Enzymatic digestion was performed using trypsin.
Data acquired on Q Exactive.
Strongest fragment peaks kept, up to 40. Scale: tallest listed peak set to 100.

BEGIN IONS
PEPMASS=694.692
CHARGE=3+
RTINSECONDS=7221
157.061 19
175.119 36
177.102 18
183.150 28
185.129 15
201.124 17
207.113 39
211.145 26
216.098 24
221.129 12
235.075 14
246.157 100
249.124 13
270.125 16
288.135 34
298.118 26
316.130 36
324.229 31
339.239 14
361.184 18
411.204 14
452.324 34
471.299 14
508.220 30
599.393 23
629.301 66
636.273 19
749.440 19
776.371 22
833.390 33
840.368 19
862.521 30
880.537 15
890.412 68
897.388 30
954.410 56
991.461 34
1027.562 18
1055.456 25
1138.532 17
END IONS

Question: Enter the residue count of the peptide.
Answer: Residues: 18.

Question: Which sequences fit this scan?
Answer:
1. EWIKPILFTGGFGQM(ox)DAR: very high

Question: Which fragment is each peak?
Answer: {"y1": 175.119, "internal PI-CO": 183.150, "internal PI": 211.145, "internal TGG": 216.098, "internal FT-CO": 221.129, "y2": 246.157, "internal FT": 249.124, "a2": 288.135, "b2-H2O": 298.118, "b2": 316.130, "internal PIL": 324.229, "internal IKP": 339.239, "y3": 361.184, "b3-H2O": 411.204, "internal IKPI": 452.324, "internal PILF": 471.299, "y4": 508.220, "y6-CH4SO": 629.301, "y5": 636.273, "b6-H2O": 749.440, "y7-CH4SO": 776.371, "y8-CH4SO": 833.390, "y7": 840.368, "b7-H2O": 862.521, "b7": 880.537, "y9-CH4SO": 890.412, "y8": 897.388, "y9": 954.410, "y10-CH4SO": 991.461, "y10": 1055.456, "y11-CH4SO": 1138.532}

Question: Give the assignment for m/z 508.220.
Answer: Peak m/z 508.220 -> y4: the last 4 residues (MDAR), charge 1+.